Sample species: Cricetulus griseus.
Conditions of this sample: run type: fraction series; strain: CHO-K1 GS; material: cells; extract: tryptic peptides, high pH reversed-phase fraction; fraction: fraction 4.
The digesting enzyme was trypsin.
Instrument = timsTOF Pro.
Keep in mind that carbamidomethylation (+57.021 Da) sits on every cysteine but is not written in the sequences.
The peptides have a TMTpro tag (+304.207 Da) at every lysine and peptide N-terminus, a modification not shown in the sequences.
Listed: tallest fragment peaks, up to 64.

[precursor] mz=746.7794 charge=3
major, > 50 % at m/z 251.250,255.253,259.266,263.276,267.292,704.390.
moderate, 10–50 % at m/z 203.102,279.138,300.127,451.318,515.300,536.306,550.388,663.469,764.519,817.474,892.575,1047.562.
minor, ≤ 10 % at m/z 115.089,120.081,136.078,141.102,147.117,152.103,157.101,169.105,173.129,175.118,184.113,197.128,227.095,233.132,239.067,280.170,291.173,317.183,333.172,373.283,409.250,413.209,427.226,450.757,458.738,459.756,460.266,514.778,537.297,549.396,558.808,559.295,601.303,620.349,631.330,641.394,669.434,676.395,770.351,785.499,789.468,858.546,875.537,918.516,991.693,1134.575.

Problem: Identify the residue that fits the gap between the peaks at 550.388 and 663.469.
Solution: Observed difference: 113.081. Matching residue: leucine or isoleucine (L/I). Residue mass: 113.084.

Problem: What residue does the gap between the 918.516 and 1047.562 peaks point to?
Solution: That is a gap of 129.046, so it matches glutamate (E) (residue mass 129.043).

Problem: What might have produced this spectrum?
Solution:
1. SSGPALTESLVQTLVK | confident

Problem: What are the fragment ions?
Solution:
- 451.32: y1
- 536.31: b3
- 550.39: y2
- 663.47: y3
- 676.40: a5
- 704.39: b5
- 764.52: y4
- 817.47: b6
- 875.54: y5-NH3
- 892.58: y5
- 918.52: b7
- 1047.56: b8

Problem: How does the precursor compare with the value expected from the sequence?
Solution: The calculated m/z equals 746.7782; accordingly, the error equals +1.6 ppm.

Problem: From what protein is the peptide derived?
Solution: Cyclin-dependent kinase 12 (Cdk12, A0A9J7JTL3), residues 1353 to 1368 (shared; other genes: 2).

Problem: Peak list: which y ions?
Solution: y1, y2, y3, y4 and y5.

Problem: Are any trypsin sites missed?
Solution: Missed cleavages: none.